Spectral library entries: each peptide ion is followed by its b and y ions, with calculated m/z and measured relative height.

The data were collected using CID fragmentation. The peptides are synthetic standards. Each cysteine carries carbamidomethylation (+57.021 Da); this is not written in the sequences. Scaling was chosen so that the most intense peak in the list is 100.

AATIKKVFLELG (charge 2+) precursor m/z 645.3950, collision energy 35
peak 189.123 I=4 <y2>
peak 244.129 I=20 <b3>
peak 318.166 I=5 <y3>
peak 357.213 I=11 <b4>
peak 403.245 I=2 <y7++>
peak 430.274 I=3 <b8++>
peak 431.250 I=7 <y4>
peak 467.292 I=5 <y8++>
peak 485.308 I=8 <b5>
peak 486.816 I=11 <b9++>
peak 523.834 I=15 <y9++>
peak 551.337 I=28 <b10++>
peak 574.358 I=58 <y10++>
peak 578.318 I=12 <y5>
peak 607.879 I=100 <b11++>
peak 609.876 I=16 <y11++>
peak 613.403 I=36 <b6>
peak 677.387 I=4 <y6>
peak 712.472 I=37 <b7>
peak 805.482 I=38 <y7>
peak 859.540 I=69 <b8>
peak 933.577 I=42 <y8>
peak 972.624 I=61 <b9>
peak 1046.661 I=12 <y9>
peak 1101.667 I=22 <b10>
peak 1147.708 I=4 <y10>

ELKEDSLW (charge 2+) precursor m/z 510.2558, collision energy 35
peak 205.097 I=100 <y1>
peak 243.134 I=2 <b2>
peak 318.181 I=8 <y2>
peak 405.213 I=3 <y3>
peak 408.211 I=3 <b7++>
peak 649.283 I=3 <y5>
peak 702.330 I=2 <b6>
peak 777.378 I=9 <y6>
peak 815.415 I=35 <b7>

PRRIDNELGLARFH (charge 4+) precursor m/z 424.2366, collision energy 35
peak 156.077 I=12 <y1>
peak 205.635 I=2 <b3++>
peak 262.177 I=2 <b4++>
peak 265.645 I=11 <y4++>
peak 271.829 I=1 <y7+++>
peak 294.491 I=2 <b7+++>
peak 303.145 I=5 <y2>
peak 319.690 I=83 <b5++>
peak 322.187 I=12 <y5++>
peak 350.698 I=17 <y6++>
peak 376.712 I=18 <b6++>
peak 407.240 I=11 <y7++>
peak 410.262 I=10 <b3>
peak 412.567 I=31 <b11+++>
peak 441.233 I=56 <b7++>
peak 459.246 I=17 <y3>
peak 464.600 I=100 <b12+++>
peak 471.761 I=2 <y8++>
peak 480.928 I=1 <y12+++>
peak 497.775 I=11 <b8++>
peak 513.623 I=57 <b13+++>
peak 526.286 I=87 <b9++>
peak 528.783 I=20 <y9++>
peak 530.283 I=52 <y4>
peak 582.828 I=25 <b10++>
peak 618.346 I=6 <b11++>
peak 643.367 I=8 <y5>
peak 700.389 I=25 <y6>
peak 813.473 I=3 <y7>

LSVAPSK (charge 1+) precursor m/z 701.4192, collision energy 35
peak 234.145 I=5 <y2>
peak 300.192 I=2 <b3>
peak 331.198 I=100 <y3>
peak 371.229 I=5 <b4>
peak 402.235 I=22 <y4>
peak 468.282 I=2 <b5>
peak 501.303 I=9 <y5>
peak 555.314 I=4 <b6>
peak 588.335 I=6 <y6>

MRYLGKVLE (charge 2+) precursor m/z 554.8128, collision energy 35
peak 244.658 I=2 <y4++>
peak 261.145 I=23 <y2>
peak 288.149 I=5 <b2>
peak 360.213 I=4 <y3>
peak 375.210 I=7 <b6++>
peak 411.242 I=1 <y7++>
peak 424.744 I=35 <b7++>
peak 451.212 I=4 <b3>
peak 481.286 I=100 <b8++>
peak 488.308 I=16 <y4>
peak 489.293 I=36 <y8++>
peak 545.329 I=83 <y5>
peak 564.296 I=17 <b4>
peak 621.318 I=8 <b5>
peak 658.413 I=1 <y6>
peak 749.413 I=46 <b6>
peak 821.477 I=4 <y7>
peak 848.481 I=47 <b7>
peak 961.565 I=3 <b8>
peak 977.578 I=3 <y8>